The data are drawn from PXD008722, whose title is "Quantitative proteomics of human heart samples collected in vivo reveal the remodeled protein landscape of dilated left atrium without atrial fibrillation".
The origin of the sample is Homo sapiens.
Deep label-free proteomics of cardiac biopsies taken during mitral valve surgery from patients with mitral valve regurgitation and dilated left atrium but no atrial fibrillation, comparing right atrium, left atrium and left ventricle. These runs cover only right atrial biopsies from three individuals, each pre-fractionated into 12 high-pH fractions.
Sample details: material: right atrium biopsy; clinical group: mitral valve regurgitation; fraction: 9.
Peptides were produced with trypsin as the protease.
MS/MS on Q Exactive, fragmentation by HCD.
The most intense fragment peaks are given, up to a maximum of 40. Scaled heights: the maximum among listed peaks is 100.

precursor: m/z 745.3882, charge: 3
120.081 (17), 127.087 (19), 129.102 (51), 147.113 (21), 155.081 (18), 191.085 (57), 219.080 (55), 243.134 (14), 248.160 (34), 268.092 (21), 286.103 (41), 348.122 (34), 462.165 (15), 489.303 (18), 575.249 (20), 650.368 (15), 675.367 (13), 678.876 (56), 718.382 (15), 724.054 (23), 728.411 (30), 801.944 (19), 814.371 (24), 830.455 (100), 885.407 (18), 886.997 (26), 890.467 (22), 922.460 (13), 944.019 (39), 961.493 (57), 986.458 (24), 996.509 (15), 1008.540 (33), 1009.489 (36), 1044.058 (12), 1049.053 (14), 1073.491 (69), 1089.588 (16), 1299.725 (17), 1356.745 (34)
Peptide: M[Oxidation]AENLGFVGPLKSQAADQITK 0.99
Elemental formula: C97H160N26O32S
Monoisotopic mass: 2233.1413 Da
Precursor mass error: +0.7 ppm
Intensity explained: 71%
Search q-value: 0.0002
Taxon: Homo sapiens
Observed mass: 2233.143 Da
Residues the ladder does not order: P10-L11, S13-A15, A16-D17, Q18-I19
Ions assigned:
830.455 → y16++
191.085 → a2
961.493 → y9
678.876 → y13++
219.080 → b2
129.102 → y1-H2O
944.019 → y18++
248.160 → y2
348.122 → b3
1356.745 → y13
1008.540 → y19++
728.411 → y14++
886.997 → y17++
724.054 → parent-CH4SO+++
147.113 → y1
575.249 → b5
801.944 → y15++
155.081 → b2-CH4SO
489.303 → y4
1299.725 → y12
120.081 → imm(F)
1089.588 → y10
650.368 → y12++
462.165 → b4
675.367 → y6
1044.058 → y20++
Likely also present: DTSISTAYM[Oxidation]ELSR [z=2] - y6 814.371, y7 885.407, y8 986.458, y9 1073.491